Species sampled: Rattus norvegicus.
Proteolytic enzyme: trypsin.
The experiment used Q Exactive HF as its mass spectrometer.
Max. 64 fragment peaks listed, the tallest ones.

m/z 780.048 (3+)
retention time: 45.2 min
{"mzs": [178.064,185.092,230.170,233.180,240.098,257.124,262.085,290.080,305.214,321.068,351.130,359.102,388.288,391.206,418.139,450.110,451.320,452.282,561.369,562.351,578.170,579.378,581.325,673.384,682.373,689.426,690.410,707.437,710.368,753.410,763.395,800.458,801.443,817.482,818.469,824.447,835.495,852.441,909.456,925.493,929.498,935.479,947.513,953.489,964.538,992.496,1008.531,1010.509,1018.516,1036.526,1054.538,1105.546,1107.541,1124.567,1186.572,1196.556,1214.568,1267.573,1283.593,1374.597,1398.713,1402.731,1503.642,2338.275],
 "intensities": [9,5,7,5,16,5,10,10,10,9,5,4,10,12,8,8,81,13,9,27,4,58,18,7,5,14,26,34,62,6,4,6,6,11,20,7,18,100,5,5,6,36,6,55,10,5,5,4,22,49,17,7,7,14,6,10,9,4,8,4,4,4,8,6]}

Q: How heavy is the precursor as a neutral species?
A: Subtract 1.00728 from the m/z and multiply the result by 3: 2337.122 Da.

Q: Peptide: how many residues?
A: It contains 14 residues.

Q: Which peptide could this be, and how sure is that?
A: [+304.2071]-FEEAATTC[+57.0215]C[+57.0215]EQQQK[+304.2071]
Certainty: secure
Other contenders: none

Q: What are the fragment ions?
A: 257.124 int(QQ), 262.085 int(TC[+57.0215]), 290.080 int(C[+57.0215]E), 305.214 cleaved tag, 321.068 int(C[+57.0215]C[+57.0215]), 418.139 int(C[+57.0215]EQ), 450.110 int(C[+57.0215]C[+57.0215]E), 451.320 y1, 452.282 b1, 561.369 y2-H2O, 562.351 y2-NH3, 578.170 int(C[+57.0215]C[+57.0215]EQ), 579.378 y2, 581.325 b2, 682.373 a3, 689.426 y3-H2O, 690.410 y3-NH3, 707.437 y3, 710.368 b3, 763.395 b4-H2O, 817.482 y4-H2O, 818.469 y4-NH3, 824.447 a5, 835.495 y4, 852.441 b5, 925.493 a6, 935.479 b6-H2O, 947.513 y5-NH3, 953.489 b6, 964.538 y5, 1036.526 b7-H2O, 1054.538 b7, 1107.541 y6-NH3, 1124.567 y6, 1186.572 a8, 1196.556 b8-H2O, 1214.568 b8, 1267.573 y7-NH3, 1374.597 b9, 1503.642 b10

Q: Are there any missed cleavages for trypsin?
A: No missed cleavages.

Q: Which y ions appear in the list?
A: y1, y2, y3, y4, y5 and y6.